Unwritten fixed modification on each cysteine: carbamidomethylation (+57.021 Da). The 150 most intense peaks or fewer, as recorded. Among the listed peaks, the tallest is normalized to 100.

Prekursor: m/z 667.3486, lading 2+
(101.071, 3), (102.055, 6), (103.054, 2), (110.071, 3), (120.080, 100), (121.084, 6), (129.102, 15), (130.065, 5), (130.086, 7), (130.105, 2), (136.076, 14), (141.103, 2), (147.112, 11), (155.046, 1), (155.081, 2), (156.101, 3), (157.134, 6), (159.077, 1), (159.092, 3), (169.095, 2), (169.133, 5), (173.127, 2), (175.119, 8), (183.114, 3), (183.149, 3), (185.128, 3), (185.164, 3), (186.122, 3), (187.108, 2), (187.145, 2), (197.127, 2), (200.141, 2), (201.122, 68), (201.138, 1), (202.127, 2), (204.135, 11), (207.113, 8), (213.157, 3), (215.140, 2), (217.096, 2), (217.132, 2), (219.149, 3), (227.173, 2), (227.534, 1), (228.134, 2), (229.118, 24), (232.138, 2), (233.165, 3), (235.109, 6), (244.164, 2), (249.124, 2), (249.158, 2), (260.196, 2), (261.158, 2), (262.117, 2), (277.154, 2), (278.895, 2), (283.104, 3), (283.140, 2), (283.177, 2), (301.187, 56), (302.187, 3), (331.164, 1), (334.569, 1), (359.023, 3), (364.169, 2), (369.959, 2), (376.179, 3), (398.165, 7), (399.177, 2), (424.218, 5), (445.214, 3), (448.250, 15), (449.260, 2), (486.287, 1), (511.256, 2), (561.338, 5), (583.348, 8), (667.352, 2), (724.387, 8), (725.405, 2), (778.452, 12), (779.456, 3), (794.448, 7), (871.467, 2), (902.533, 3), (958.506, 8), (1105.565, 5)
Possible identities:
1) DIFSFYLFPGK (firm)
Modifications: none
Molecular formula: C68H92N12O16
Calculated monoisotopic mass: 1332.6754 Da
Error: +5.4 ppm
Share of listed intensity explained: 70%
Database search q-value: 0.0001
Neutral mass: 1332.683 Da
Identified fragments:
- 120.08: immonium F
- 121.08: immonium F+i
- 129.10: y1-18
- 130.09: y1-17
- 130.11: y1-18+i
- 136.08: immonium Y
- 147.11: y1
- 155.08: PG internal
- 186.12: y2-18
- 187.11: y2-17
- 201.12: a2
- 202.13: a2+i
- 204.14: y2
- 207.11: FS-28 internal
- 217.10: FS-18 internal
- 229.12: b2
- 233.17: IF-28 internal
- 235.11: FS internal
- 249.16: YL-28 internal
- 261.16: IF internal
- 277.15: YL internal
- 283.18: y3-18
- 301.19: y3
- 376.18: b3
- 445.21: b4-18
- 448.25: y4
- 511.26: SFYL internal
- 561.34: y5
- 724.39: y6
- 871.47: y7
- 958.51: y8
- 1105.57: y9

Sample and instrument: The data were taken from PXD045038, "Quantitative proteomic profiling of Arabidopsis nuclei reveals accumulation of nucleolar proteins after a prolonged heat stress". Source organism: Arabidopsis thaliana. Conditions of this sample: strain: Col-0; material: seedling nuclei; time: 15-day-old seedlings; medium: MS medium with 1% sucrose; extract: nuclear protein extract. Protease used: trypsin. These spectra were measured on Q Exactive Plus.